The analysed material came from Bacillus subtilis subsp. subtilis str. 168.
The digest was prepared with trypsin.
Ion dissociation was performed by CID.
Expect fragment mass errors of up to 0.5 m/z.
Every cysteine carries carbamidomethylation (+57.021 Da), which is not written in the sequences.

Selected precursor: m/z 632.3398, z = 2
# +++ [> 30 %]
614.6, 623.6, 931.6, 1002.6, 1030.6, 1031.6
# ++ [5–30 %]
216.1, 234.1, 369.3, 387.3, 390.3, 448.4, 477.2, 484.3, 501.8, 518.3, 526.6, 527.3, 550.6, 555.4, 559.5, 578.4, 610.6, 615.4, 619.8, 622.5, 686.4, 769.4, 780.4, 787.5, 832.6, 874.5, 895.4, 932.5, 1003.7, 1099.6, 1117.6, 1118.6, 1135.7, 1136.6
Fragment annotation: 234.1: y2 +SK; 390.3: y4 +GV; 477.2: y5 +S; 578.4: y6 +T; 780.4: y8 +AM; 895.4: y9 +D; 448.4: y9²⁺; 526.6: y10²⁺ +R; 369.3: b3 +LVR; 484.3: b4 +D; 555.4: b5 +A; 686.4: b6 +M; 787.5: b7 +T; 874.5: b8 +S; 931.6: b9 +G; 1030.6: b10 +V; 1117.6: b11 +S; 559.5: b11²⁺; 216.1: y2-H2O; 769.4: b7-H2O; 1099.6: b11-H2O; 527.3: a5; 1002.6: a10; 623.6: p-H2O²⁺; 932.5: b9 isotope; 1031.6: b10 isotope; 1118.6: b11 isotope
Suggested sequence: LVRDAMTSGVSK
Match probability: 99%
Mods: none
Elemental formula: C52H94N16O18S
Calculated monoisotopic mass: 1262.6653 Da
Intensity explained: 80%
Backbone bonds with an ion: 10 of 11
Measured neutral mass: 1262.665 Da
Residues whose order the peaks leave open: L1-V2